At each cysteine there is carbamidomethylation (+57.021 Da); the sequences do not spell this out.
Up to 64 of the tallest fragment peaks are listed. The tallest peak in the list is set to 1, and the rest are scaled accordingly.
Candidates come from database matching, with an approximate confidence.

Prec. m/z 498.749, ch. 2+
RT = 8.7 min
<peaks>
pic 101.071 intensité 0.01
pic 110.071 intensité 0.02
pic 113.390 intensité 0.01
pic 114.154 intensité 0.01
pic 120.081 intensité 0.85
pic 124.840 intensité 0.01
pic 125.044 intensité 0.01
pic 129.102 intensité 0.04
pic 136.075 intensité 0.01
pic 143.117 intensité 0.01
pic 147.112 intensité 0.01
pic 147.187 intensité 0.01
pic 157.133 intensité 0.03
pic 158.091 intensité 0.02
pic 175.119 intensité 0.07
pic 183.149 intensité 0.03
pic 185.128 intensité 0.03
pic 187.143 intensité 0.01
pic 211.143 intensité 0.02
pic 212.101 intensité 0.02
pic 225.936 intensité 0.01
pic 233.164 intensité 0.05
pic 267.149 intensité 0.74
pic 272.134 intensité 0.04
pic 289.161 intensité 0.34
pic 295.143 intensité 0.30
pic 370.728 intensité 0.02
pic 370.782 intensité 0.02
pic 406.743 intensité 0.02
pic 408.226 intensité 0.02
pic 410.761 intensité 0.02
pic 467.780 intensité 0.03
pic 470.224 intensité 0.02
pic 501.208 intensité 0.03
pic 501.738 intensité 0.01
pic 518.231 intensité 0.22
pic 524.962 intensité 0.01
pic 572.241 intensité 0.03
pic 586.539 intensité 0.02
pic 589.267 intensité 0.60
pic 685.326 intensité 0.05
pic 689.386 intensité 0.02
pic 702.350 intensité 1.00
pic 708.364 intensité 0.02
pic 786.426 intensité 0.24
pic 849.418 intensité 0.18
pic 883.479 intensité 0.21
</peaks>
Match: FFLANDNR
Match probability: 99%
Competing matches: none
PTMs: none
Formula: C45H65N13O13
Backbone bonds with an ion: 6 of 7
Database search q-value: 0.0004
Order taken from the database: N5-D6
Peak identities:
m/z 120.081: imm(F)
m/z 157.133: LA-CO internal
m/z 158.091: y1-NH3
m/z 175.119: y1
m/z 185.128: LA internal
m/z 267.149: a2
m/z 272.134: y2-NH3
m/z 289.161: y2
m/z 295.143: b2
m/z 408.226: b3
m/z 501.208: y4-NH3
m/z 518.231: y4
m/z 572.241: y5-NH3
m/z 589.267: y5
m/z 685.326: y6-NH3
m/z 702.350: y6
m/z 849.418: y7

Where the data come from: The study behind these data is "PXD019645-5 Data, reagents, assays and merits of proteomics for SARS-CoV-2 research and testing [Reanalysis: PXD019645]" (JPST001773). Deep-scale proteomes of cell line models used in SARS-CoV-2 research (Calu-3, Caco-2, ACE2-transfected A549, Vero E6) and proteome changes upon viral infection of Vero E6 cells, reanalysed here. Proteins were proteolysed with trypsin. Spectra were acquired on Orbitrap Fusion Lumos.